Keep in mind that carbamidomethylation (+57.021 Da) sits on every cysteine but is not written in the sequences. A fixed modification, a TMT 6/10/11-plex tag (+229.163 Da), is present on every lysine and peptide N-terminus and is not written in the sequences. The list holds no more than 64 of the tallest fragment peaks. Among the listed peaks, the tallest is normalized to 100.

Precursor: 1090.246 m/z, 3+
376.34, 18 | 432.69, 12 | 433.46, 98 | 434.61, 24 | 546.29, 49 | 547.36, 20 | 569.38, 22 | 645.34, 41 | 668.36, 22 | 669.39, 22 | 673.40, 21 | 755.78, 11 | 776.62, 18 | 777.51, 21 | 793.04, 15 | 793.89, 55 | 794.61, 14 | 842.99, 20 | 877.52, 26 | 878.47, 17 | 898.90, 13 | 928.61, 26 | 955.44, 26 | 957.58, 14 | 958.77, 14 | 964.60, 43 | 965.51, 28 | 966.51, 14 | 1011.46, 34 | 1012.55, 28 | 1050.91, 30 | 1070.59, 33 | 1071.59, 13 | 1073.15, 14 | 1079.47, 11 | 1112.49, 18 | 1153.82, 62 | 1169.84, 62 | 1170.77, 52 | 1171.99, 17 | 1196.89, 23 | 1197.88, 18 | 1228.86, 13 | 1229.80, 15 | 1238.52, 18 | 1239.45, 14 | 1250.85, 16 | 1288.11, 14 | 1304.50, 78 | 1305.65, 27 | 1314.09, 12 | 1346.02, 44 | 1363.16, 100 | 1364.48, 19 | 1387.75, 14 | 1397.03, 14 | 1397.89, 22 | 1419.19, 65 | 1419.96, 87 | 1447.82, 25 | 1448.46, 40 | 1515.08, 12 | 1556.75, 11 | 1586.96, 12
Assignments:
* 376.34 = y1 +K
* 433.46 = y2 +G
* 546.29 = y3 +I
* 645.34 = y4 +V
* 776.62 = y5 +M
* 877.52 = y6 +T
* 964.60 = y7 +S
* 1050.91 = y18++
* 569.38 = b3 +EPI
* 668.36 = b4 +V
* 957.58 = b7 +SSD
* 1070.59 = b8 +I
* 1169.84 = b9 +V
* 793.89 = b13++
* 1196.89 = b21++
* 1419.19 = b25++
* 434.61 = y2 13C
* 547.36 = y3 13C
* 878.47 = y6 13C
* 965.51 = y7 13C
* 1071.59 = b8 13C
* 1170.77 = b9 13C
Potential peptides:
  EPIVSSDIVGCQASSIFDGLSTMVIGK (prob. 99%)
Mods: only the fixed ones
Chemical formula: C137[13C]8H240N32[15N]2O46S2
Theoretical neutral mass: 3267.7136 Da
Backbone bonds with an ion: 13 of 26
Protein match: Glyceraldehyde-3-phosphate dehydrogenase (GAPDH3, A0SNX1)
Position in protein: 293-319
Termini: one end was not made by the enzyme

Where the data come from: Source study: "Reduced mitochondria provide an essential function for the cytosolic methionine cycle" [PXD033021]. Organism of origin: Paratrimastix pyriformis. Conditions of this sample: material: cells; tmt channels: differential centrifugation subcellular fractions (LOPIT). Enzymatic digestion was performed using trypsin. Spectra were acquired by CID fragmentation; the instrument was Orbitrap Fusion. Fragment tolerance: 0.5 m/z.